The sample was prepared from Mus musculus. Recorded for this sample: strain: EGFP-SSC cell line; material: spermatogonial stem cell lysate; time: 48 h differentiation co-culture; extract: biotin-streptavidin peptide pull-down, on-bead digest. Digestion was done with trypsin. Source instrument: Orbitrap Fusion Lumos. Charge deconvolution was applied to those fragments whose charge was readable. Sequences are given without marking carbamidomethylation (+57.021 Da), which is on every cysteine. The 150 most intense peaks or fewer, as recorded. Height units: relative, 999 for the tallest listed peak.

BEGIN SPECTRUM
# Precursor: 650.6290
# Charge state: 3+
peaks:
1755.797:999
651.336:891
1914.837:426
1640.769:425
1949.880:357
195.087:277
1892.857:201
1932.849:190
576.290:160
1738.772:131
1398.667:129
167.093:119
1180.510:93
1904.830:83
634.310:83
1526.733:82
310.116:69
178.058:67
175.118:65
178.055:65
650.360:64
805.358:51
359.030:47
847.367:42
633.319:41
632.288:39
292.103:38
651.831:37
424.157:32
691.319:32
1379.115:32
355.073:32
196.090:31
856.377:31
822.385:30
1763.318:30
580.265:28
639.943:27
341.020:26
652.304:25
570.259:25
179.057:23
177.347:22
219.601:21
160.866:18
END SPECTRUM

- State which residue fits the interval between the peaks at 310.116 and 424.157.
  Observed difference: 114.041. Matching residue: asparagine (N). Residue mass: 114.043.

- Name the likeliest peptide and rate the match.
  - GHDNQSRRGHNDQSWR | very high, 99%

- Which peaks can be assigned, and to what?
  y14 1755.797, y13 1640.769, p 1949.880, b2 195.087, y15 1892.857, y4 576.290, y14-17 1738.772, y11 1398.667, a2 167.093, y12 1526.733, b3 310.116, y1 175.118, y6 805.358, b3-18 292.103, b4 424.157, y5 691.319, b2 iso1 196.090